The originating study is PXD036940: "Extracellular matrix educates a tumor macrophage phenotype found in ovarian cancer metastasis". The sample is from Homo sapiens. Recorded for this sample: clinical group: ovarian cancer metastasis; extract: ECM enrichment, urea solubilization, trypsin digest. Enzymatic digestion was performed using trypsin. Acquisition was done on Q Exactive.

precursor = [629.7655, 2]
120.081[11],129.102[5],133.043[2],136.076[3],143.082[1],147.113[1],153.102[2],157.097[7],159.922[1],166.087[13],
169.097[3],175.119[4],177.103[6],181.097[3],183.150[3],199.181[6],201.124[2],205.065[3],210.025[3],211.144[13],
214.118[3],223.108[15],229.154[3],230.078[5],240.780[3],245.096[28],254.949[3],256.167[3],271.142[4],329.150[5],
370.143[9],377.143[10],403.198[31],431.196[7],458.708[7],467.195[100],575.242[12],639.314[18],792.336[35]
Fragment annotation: y1 = 166.087, y2 = 223.108, y3 = 370.143, y4 = 467.195, b2 = 157.097, b3 = 256.167, b7 = 792.336, y4-CH4SO = 403.198, a2 = 129.102, internal M[Oxidation]G = 205.065, internal VN = 214.118, internal ND = 230.078, internal PM[Oxidation] = 245.096, internal GVN = 271.142, internal NDF = 377.143, immonium F = 120.081, immonium C(cam) = 133.043
Best hit: VGVNDFC[Carbamidomethyl]PM[Oxidation]GF
ID confidence: fairly high, 85%
Runners-up: VGVNDFC[Carbamidomethyl]P[Oxidation]MGF (very low, 15%)
Modified residues: carbamidomethylation on C7 and oxidation on M9; Explained intensity: 72%; Backbone bonds with an ion: 6 of 10; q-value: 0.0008; From protein: Biglycan (BGN, P21810); Protein's organism: Homo sapiens; Neutral mass: 1257.516 Da; Cleavage: one end was not made by the enzyme